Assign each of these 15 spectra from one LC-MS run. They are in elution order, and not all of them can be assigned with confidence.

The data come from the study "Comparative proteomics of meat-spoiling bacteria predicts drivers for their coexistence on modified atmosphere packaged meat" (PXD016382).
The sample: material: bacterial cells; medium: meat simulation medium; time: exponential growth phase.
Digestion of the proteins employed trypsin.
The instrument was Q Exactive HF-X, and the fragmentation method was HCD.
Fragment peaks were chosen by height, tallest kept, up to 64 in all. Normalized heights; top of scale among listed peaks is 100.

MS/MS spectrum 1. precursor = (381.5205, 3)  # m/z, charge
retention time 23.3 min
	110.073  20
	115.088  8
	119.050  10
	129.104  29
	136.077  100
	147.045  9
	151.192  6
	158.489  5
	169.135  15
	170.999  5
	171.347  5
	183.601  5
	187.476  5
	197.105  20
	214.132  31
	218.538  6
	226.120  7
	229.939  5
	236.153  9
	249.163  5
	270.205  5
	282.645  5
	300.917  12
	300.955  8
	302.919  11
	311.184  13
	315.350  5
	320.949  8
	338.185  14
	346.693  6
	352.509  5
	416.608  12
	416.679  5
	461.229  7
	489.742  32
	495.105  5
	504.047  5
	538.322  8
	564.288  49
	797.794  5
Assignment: YGNDKPEYR selected as M+1
Confidence in the match: 0.99
Not ruled out: n/a
Annotation: [(338.185, "y2"), (564.288, "y4"), (282.645, "y4^2"), (346.693, "y5^2"), (461.229, "y7^2"), (489.742, "y8^2"), (136.077, "imm(Y)")]

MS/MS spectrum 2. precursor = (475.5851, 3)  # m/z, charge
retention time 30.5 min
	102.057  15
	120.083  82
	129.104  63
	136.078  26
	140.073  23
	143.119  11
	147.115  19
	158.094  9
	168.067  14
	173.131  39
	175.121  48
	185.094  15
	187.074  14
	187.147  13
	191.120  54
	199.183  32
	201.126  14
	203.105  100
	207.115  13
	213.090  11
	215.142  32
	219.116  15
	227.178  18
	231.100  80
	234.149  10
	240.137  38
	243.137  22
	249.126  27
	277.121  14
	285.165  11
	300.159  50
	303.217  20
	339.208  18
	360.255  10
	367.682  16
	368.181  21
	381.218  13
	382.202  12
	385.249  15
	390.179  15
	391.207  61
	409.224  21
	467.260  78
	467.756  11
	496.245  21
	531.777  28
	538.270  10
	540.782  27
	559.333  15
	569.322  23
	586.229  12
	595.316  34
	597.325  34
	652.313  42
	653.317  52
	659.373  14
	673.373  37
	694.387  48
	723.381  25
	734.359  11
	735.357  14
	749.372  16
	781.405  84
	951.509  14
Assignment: TELEGLPDHEKR selected as M+1
Confidence in the match: 0.99
Not ruled out: n/a
Annotation: [(175.121, "y1"), (303.217, "y2"), (569.322, "y4"), (285.165, "y4^2"), (781.405, "y6"), (391.207, "y6^2"), (951.509, "y8"), (540.782, "y9^2"), (597.325, "y10^2"), (231.100, "b2"), (158.094, "y1-17"), (382.202, "y6-18^2"), (467.260, "y8-18^2"), (531.777, "y9-18^2"), (213.090, "b2-18"), (203.105, "a2"), (300.159, "int(LEG)"), (102.057, "imm(E)")]

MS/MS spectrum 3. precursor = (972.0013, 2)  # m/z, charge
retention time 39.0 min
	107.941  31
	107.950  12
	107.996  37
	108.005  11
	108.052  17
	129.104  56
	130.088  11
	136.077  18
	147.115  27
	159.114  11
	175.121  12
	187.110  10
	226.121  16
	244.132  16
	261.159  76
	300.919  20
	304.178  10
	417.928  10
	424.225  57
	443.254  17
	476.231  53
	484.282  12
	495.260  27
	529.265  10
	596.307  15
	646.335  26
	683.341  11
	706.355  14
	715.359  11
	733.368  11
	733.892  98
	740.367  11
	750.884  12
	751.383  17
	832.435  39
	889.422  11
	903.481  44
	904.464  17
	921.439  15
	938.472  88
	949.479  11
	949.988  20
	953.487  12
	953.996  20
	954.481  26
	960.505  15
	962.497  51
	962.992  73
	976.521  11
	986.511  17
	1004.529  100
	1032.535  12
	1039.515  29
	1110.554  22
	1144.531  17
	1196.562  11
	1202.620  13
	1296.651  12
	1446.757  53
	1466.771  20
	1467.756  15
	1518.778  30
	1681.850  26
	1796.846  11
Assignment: FRGDGISVATPTGSTAYNK selected as M+1
Confidence in the match: 0.99
Not ruled out: n/a
Annotation: [(147.115, "y1"), (261.159, "y2"), (424.225, "y3"), (495.260, "y4"), (596.307, "y5"), (683.341, "y6"), (740.367, "y7"), (938.472, "y9"), (1039.515, "y10"), (1110.554, "y11"), (1296.651, "y13"), (1466.771, "y15"), (733.892, "y15^2"), (304.178, "b2"), (476.231, "b4"), (646.335, "b6"), (733.368, "b7"), (832.435, "b8"), (903.481, "b9"), (1004.529, "b10"), (1202.620, "b12"), (1518.778, "b16"), (1681.850, "b17"), (129.104, "y1-18"), (130.088, "y1-17"), (244.132, "y2-17"), (921.439, "y9-17"), (715.359, "b7-18"), (986.511, "b10-18"), (750.884, "b16-18^2"), (751.383, "b16-17^2"), (962.497, "p-18^2"), (962.992, "p-17^2"), (159.114, "int(SV-28)"), (187.110, "int(SV)"), (136.077, "imm(Y)")]

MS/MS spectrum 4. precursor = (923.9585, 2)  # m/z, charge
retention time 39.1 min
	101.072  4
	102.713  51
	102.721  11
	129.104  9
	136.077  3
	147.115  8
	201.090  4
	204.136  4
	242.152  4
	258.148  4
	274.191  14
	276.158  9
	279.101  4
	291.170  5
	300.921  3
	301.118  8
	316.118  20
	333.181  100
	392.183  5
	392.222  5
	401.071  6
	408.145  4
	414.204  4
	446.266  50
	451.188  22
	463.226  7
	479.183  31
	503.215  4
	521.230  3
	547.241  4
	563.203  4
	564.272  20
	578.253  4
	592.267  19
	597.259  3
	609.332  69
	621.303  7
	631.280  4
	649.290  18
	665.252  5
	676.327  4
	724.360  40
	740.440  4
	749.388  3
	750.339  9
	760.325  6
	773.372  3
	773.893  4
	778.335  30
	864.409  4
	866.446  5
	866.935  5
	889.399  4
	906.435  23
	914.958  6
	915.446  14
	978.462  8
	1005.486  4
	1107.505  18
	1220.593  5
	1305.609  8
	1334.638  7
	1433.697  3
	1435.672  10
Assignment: N(+0.98)GQLKDNAESLTGEDVR
Confidence in the match: 0.45
Not ruled out: n/a
Annotation: [(274.191, "y2"), (676.327, "y6"), (1005.486, "y9"), (1305.609, "y12"), (1433.697, "y13"), (773.893, "y14^2"), (866.446, "y16^2"), (301.118, "b3"), (414.204, "b4"), (521.230, "b10-17^2"), (914.958, "p-18^2"), (915.446, "p-17^2"), (101.072, "imm(Q)")]

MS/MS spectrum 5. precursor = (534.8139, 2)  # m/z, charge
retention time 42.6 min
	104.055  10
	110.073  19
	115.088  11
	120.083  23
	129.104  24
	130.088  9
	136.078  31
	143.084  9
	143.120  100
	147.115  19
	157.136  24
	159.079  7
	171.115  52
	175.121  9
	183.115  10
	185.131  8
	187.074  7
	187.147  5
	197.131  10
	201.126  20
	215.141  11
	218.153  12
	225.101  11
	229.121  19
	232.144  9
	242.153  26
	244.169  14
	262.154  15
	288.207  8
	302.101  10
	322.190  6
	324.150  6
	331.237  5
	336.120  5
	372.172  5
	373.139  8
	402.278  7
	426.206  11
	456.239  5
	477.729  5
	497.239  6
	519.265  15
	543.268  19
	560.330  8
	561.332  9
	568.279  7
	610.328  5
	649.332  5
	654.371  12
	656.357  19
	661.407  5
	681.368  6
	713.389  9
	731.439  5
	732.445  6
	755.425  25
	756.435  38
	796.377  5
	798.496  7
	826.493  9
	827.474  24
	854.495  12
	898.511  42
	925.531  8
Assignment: GIAASN(-17.03)GIAIAK
Confidence in the match: 0.70
Not ruled out: n/a
Annotation: [(147.115, "y1"), (218.153, "y2"), (331.237, "y3"), (402.278, "y4"), (756.435, "y8"), (827.474, "y9"), (898.511, "y10"), (171.115, "b2"), (242.153, "b3"), (497.239, "b6"), (129.104, "y1-18"), (130.088, "y1-17"), (201.126, "y2-17"), (649.332, "b8-18"), (143.120, "a2")]

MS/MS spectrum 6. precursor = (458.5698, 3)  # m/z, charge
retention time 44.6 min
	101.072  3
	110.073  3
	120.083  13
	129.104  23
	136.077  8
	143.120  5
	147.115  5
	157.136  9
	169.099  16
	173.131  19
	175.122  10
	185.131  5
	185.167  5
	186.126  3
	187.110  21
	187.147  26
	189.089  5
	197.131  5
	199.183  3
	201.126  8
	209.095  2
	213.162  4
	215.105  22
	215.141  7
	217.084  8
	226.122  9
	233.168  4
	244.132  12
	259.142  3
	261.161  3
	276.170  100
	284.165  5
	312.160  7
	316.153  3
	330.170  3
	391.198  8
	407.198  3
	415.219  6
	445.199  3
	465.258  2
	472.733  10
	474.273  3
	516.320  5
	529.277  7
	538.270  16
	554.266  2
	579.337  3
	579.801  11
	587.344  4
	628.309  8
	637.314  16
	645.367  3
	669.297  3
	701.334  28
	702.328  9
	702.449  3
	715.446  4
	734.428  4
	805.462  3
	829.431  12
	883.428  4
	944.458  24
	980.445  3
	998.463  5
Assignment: VDTIDKYFDTR selected as M+1
Confidence in the match: 0.99
Not ruled out: n/a
Annotation: [(175.122, "y1"), (276.170, "y2"), (391.198, "y3"), (538.270, "y4"), (701.334, "y5"), (829.431, "y6"), (415.219, "y6^2"), (944.458, "y7"), (472.733, "y7^2"), (529.277, "y8^2"), (579.801, "y9^2"), (637.314, "y10^2"), (215.105, "b2"), (316.153, "b3"), (259.142, "y2-17"), (628.309, "y10-18^2"), (187.110, "a2"), (187.147, "int(TI-28)"), (189.089, "int(DT-28)"), (197.131, "int(TI-18)"), (215.141, "int(TI)"), (217.084, "int(DT)"), (244.132, "int(DK)"), (312.160, "int(DTI-18)"), (330.170, "int(DTI)"), (407.198, "int(DKY)"), (445.199, "int(DTID)"), (554.266, "int(DKYF)"), (120.083, "imm(F)"), (136.077, "imm(Y)")]

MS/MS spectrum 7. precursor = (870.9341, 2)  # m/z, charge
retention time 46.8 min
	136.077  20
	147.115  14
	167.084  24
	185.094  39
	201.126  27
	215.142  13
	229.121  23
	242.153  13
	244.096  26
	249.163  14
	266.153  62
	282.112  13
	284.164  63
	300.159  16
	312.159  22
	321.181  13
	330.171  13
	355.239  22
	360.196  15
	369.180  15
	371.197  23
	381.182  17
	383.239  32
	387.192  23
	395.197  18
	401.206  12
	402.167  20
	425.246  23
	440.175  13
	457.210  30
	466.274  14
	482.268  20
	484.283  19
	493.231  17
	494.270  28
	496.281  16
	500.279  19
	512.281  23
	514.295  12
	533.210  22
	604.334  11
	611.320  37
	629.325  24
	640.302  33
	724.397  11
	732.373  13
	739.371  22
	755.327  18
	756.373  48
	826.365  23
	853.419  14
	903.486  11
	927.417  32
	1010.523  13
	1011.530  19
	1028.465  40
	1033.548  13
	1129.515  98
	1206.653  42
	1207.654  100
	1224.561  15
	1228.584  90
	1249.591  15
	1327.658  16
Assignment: IDPSVVTTTADFGDSSK selected as M+1
Confidence in the match: 0.99
Not ruled out: n/a
Annotation: [(147.115, "y1"), (321.181, "y3"), (493.231, "y5"), (640.302, "y6"), (755.327, "y7"), (826.365, "y8"), (927.417, "y9"), (1028.465, "y10"), (1129.515, "y11"), (1228.584, "y12"), (1327.658, "y13"), (756.373, "y15^2"), (229.121, "b2"), (512.281, "b5"), (395.197, "b4-18"), (494.270, "b5-18"), (201.126, "a2"), (484.283, "a5"), (266.153, "int(PSV-18)"), (284.164, "int(PSV)")]

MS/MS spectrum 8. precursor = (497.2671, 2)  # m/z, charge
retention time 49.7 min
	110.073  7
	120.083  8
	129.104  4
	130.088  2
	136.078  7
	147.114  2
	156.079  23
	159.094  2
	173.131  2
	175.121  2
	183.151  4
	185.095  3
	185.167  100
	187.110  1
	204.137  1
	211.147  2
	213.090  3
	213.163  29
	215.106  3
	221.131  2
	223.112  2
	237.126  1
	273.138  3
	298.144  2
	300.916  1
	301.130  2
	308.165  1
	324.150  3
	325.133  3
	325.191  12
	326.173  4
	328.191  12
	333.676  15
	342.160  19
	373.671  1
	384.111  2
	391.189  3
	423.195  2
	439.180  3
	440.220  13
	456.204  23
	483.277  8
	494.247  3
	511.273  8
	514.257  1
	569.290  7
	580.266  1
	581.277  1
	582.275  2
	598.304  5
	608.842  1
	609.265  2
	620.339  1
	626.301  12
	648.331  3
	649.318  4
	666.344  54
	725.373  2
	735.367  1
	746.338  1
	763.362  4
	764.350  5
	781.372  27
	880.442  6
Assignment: IVDPINWH
Confidence in the match: 0.99
Not ruled out: n/a
Annotation: [(156.079, "y1"), (342.160, "y2"), (456.204, "y3"), (569.290, "y4"), (666.344, "y5"), (333.676, "y5^2"), (781.372, "y6"), (391.189, "y6^2"), (880.442, "y7"), (213.163, "b2"), (328.191, "b3"), (324.150, "y2-18"), (439.180, "y3-17"), (649.318, "y5-17"), (763.362, "y6-18"), (764.350, "y6-17"), (185.167, "a2"), (183.151, "int(PI-28)"), (185.095, "int(DP-28)"), (187.110, "int(VD-28)"), (211.147, "int(PI)"), (213.090, "int(DP)"), (215.106, "int(VD)"), (273.138, "int(NW-28)"), (301.130, "int(NW)"), (325.191, "int(PIN)"), (326.173, "int(DPI)"), (440.220, "int(DPIN)"), (511.273, "int(PINW)"), (110.073, "imm(H)"), (159.094, "imm(W)")]

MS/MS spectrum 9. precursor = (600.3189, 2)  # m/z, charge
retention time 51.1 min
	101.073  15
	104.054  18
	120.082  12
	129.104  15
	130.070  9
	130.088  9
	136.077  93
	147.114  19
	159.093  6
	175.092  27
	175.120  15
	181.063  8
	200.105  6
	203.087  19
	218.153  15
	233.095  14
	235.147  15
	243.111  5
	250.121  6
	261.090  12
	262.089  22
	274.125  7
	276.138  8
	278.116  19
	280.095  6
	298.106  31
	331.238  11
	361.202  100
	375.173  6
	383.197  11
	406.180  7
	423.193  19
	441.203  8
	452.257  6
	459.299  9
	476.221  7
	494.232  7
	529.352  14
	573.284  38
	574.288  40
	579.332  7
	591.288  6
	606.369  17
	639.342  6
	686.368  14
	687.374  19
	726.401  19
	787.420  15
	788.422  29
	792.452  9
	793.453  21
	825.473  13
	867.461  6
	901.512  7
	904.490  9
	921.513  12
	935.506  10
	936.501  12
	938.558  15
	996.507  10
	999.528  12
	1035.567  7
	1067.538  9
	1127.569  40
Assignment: YNQWFQLAK selected as M+2
Confidence in the match: 0.99
Not ruled out: n/a
Annotation: [(147.114, "y1"), (218.153, "y2"), (331.238, "y3"), (459.299, "y4"), (606.369, "y5"), (792.452, "y6"), (278.116, "b2"), (406.180, "b3"), (129.104, "y1-18"), (130.088, "y1-17"), (261.090, "b2-17"), (250.121, "a2"), (101.073, "imm(Q)"), (120.082, "imm(F)"), (136.077, "imm(Y)"), (159.093, "imm(W)"), (793.453, "y6 13C")]

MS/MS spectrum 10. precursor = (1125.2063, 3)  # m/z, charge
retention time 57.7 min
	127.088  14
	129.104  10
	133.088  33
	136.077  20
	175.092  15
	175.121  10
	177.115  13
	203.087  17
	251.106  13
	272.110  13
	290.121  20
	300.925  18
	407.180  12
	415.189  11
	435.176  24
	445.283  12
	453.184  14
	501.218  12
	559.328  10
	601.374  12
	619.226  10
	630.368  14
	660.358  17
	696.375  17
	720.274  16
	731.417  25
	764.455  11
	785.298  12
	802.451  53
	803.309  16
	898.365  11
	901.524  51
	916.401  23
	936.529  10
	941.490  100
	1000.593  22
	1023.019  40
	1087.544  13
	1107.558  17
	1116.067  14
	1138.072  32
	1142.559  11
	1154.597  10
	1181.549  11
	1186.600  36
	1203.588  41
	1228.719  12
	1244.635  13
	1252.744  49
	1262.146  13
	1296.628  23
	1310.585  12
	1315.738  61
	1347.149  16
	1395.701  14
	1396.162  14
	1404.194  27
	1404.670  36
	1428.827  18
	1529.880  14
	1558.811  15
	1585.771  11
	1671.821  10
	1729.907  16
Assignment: AMSYINTWMTEYPGPSQTKPSLNDEWGIR selected as M+1
Confidence in the match: 0.75
Not ruled out: AMSYIN(+0.98)TWMTEYPGPSQTKPSLNDEWGIR (0.15)
Either deamidation, or the instrument picked a heavier isotope.
Annotation for the leading candidate: [(175.121, "y1"), (660.358, "y5"), (1186.600, "y10"), (941.490, "y17^2"), (1023.019, "y18^2"), (1087.544, "y19^2"), (1138.072, "y20^2"), (1203.588, "y21^2"), (1296.628, "y22^2"), (1347.149, "y23^2"), (1585.771, "y27^2"), (203.087, "b2"), (290.121, "b3"), (453.184, "b4"), (272.110, "b3-18"), (435.176, "b4-18"), (1310.585, "b11-18"), (175.092, "a2"), (136.077, "imm(Y)")]

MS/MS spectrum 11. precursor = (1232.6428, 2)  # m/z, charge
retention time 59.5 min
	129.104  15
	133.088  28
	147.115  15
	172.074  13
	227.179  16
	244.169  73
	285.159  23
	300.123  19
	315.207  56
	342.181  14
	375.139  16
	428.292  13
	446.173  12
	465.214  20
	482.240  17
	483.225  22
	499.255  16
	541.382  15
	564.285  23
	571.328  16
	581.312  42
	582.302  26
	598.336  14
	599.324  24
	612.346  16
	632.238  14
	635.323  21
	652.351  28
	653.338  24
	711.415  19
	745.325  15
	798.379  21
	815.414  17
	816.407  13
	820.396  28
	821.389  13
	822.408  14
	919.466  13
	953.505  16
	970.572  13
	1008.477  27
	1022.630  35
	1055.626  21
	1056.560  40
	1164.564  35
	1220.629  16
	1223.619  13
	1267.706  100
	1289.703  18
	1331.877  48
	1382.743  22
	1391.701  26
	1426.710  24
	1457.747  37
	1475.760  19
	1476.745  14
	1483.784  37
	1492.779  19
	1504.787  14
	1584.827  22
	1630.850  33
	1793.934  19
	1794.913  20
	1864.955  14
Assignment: NGLGTGVAYFTDPDGTNLELIAPK selected as M+1
Confidence in the match: 0.99
Not ruled out: n/a
Annotation: [(147.115, "y1"), (244.169, "y2"), (315.207, "y3"), (428.292, "y4"), (541.382, "y5"), (1055.626, "y10"), (1267.706, "y12"), (1382.743, "y13"), (1483.784, "y14"), (1630.850, "y15"), (1864.955, "y17"), (172.074, "b2"), (285.159, "b3"), (342.181, "b4"), (599.324, "b7"), (129.104, "y1-18"), (482.240, "b6-18"), (483.225, "b6-17"), (581.312, "b7-18"), (652.351, "b8-18"), (653.338, "b8-17"), (815.414, "b9-18"), (816.407, "b9-17"), (571.328, "a7"), (1223.619, "p-17^2"), (227.179, "int(LI)")]

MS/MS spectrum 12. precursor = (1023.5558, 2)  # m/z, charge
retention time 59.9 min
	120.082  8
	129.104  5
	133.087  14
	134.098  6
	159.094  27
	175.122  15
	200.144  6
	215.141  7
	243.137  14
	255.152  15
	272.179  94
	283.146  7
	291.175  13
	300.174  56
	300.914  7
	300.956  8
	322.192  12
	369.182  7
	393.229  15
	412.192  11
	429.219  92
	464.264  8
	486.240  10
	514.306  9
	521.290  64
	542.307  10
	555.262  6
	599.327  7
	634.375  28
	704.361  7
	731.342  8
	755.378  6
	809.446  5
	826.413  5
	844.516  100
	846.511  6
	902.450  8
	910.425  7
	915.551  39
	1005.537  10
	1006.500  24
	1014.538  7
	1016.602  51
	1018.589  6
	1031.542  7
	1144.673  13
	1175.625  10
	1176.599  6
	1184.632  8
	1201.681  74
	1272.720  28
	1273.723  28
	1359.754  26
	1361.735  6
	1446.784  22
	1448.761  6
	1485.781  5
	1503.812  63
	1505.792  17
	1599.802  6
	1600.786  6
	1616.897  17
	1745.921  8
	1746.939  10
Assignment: WIEIGSSAGQTAPIIGAAFR selected as M+1
Confidence in the match: 0.99
Not ruled out: n/a
Annotation: [(175.122, "y1"), (322.192, "y2"), (393.229, "y3"), (464.264, "y4"), (521.290, "y5"), (634.375, "y6"), (844.516, "y8"), (915.551, "y9"), (1016.602, "y10"), (1201.681, "y12"), (1272.720, "y13"), (1359.754, "y14"), (1446.784, "y15"), (1503.812, "y16"), (1616.897, "y17"), (300.174, "b2"), (429.219, "b3"), (542.307, "b4"), (599.327, "b5"), (755.378, "b7-18"), (826.413, "b8-18"), (272.179, "a2"), (514.306, "a4"), (1014.538, "p-17^2"), (215.141, "int(IE-28)"), (243.137, "int(IE)"), (120.082, "imm(F)"), (159.094, "imm(W)"), (1273.723, "y13 13C")]

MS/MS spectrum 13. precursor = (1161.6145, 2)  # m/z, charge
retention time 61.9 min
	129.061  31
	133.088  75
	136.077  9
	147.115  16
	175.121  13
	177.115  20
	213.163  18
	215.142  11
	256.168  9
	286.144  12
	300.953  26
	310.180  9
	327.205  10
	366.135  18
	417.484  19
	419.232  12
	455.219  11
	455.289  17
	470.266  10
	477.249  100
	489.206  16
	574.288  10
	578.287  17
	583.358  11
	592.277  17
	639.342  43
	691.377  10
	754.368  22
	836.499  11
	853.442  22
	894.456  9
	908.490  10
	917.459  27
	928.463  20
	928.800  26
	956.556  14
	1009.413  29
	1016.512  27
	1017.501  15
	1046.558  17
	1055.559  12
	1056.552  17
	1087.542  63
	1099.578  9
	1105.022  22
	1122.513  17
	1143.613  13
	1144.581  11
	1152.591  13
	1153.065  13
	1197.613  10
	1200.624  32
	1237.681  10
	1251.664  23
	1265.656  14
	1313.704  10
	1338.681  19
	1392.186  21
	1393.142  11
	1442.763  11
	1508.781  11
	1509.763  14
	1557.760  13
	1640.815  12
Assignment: APVTTIVMGLAASM(+15.99)GTIIASSGEK selected as M+1
Confidence in the match: 0.60
Not ruled out: n/a
Annotation: [(147.115, "y1"), (578.287, "y6"), (691.377, "y7"), (1338.681, "y14"), (1508.781, "y16"), (470.266, "b5"), (583.358, "b6")]

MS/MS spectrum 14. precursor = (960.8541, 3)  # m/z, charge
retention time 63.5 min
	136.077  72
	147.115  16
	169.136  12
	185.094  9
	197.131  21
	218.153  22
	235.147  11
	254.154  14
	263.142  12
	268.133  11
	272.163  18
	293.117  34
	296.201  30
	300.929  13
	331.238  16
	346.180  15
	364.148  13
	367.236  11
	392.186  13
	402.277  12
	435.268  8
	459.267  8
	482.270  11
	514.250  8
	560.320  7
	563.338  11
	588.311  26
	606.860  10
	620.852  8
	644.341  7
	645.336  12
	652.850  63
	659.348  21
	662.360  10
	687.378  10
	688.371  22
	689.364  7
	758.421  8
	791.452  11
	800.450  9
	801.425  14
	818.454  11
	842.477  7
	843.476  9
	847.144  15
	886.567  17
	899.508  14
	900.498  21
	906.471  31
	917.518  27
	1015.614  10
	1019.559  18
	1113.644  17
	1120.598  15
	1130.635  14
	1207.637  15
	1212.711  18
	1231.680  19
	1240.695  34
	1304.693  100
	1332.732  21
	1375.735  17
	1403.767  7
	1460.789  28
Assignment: GLTLNYGVVPVVYEAPSTIDEM(+15.99)IALAK selected as M+1
Confidence in the match: 0.99
Not ruled out: n/a
Annotation: [(147.115, "y1"), (218.153, "y2"), (331.238, "y3"), (402.277, "y4"), (791.452, "y7"), (906.471, "y8"), (1019.559, "y9"), (1120.598, "y10"), (1207.637, "y11"), (1304.693, "y12"), (652.850, "y12^2"), (1375.735, "y13"), (688.371, "y13^2"), (272.163, "b3"), (662.360, "b6"), (818.454, "b8"), (917.518, "b9"), (1113.644, "b11"), (1212.711, "b12"), (842.477, "y8-64"), (1240.695, "y12-64"), (620.852, "y12-64^2"), (254.154, "b3-18"), (367.236, "b4-18"), (482.270, "b5-17"), (644.341, "b6-18"), (645.336, "b6-17"), (801.425, "b8-17"), (899.508, "b9-18"), (900.498, "b9-17"), (169.136, "int(VP-28)"), (185.094, "int(PS)"), (197.131, "int(VP)"), (235.147, "int(VY-28)"), (263.142, "int(VY)"), (293.117, "int(YE)"), (296.201, "int(VVP)"), (392.186, "int(VYE)"), (459.267, "int(PVVY)"), (588.311, "int(PVVYE)"), (659.348, "int(PVVYEA)"), (136.077, "imm(Y)"), (843.476, "y8-64 13C")]

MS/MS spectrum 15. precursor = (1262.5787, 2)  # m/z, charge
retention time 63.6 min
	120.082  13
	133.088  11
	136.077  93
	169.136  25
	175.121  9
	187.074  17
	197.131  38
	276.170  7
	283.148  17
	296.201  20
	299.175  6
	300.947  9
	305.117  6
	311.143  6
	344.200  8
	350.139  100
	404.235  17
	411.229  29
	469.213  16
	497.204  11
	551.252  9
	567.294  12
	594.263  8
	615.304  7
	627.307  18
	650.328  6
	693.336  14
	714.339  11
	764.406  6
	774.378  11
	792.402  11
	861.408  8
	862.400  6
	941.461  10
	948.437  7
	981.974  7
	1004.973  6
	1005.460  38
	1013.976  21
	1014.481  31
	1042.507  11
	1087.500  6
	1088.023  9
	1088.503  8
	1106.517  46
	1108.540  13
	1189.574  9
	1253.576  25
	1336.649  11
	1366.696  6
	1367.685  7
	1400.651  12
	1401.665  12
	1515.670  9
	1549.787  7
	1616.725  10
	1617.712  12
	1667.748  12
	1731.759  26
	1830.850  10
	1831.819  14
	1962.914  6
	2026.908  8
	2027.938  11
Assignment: GEYFPVVDTDFFTGSFM(+15.99)YGATR selected as M+1
Confidence in the match: 0.99
Not ruled out: n/a
Annotation: [(175.121, "y1"), (276.170, "y2"), (404.235, "y4"), (567.294, "y5"), (714.339, "y6"), (861.408, "y7"), (948.437, "y8"), (1005.460, "y9"), (1106.517, "y10"), (1253.576, "y11"), (1400.651, "y12"), (1515.670, "y13"), (1616.725, "y14"), (1731.759, "y15"), (1013.976, "y18^2"), (1087.500, "y19^2"), (187.074, "b2"), (350.139, "b3"), (497.204, "b4"), (594.263, "b5"), (693.336, "b6"), (792.402, "b7"), (941.461, "y9-64"), (1042.507, "y10-64"), (1088.503, "y10-18"), (1189.574, "y11-64"), (1336.649, "y12-64"), (1667.748, "y15-64"), (981.974, "y18-64^2"), (1004.973, "y18-18^2"), (469.213, "a4"), (764.406, "a7"), (169.136, "int(PV-28)"), (197.131, "int(PV)"), (283.148, "int(YF-28)"), (296.201, "int(PVV)"), (311.143, "int(YF)"), (344.200, "int(FPV)"), (411.229, "int(PVVD)"), (627.307, "int(PVVDTD)"), (120.082, "imm(F)"), (136.077, "imm(Y)"), (1014.481, "y18^2 13C"), (1401.665, "y12 13C")]